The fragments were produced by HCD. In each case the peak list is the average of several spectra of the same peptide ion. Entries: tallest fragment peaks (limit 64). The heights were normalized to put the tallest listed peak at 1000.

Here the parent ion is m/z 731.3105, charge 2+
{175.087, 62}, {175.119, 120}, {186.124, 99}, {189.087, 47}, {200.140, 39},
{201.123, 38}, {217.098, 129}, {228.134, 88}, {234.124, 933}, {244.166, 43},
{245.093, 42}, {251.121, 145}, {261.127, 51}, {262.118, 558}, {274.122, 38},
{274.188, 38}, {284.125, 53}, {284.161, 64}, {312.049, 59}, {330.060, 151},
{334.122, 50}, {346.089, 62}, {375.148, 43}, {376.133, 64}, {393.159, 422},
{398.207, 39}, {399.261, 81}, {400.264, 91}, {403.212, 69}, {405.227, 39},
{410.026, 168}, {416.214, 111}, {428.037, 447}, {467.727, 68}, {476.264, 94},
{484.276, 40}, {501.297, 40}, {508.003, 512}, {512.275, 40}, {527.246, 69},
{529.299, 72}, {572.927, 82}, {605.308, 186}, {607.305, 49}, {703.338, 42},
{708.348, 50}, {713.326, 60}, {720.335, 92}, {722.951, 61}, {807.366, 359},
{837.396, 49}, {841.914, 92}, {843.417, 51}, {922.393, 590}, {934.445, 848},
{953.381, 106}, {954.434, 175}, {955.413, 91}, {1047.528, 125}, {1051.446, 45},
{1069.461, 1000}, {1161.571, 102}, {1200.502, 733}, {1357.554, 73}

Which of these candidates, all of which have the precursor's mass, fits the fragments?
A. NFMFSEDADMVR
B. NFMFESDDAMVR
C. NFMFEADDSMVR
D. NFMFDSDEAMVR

D
Match counts for b and y ions: 8 for A, 9 for B, 9 for C and 12 for D.

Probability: 0.99
Ions assigned:
y1: 175.119
a2: 234.124
b2-NH3: 245.093
b2: 262.118
y2: 274.188
b3-H2O: 375.148
b3-NH3: 376.133
b3: 393.159
y3: 405.227
y4: 476.264
y5: 605.308
y6: 720.335
y7: 807.366
y8: 922.393
y9-H2O: 1051.446
y9: 1069.461
y10: 1200.502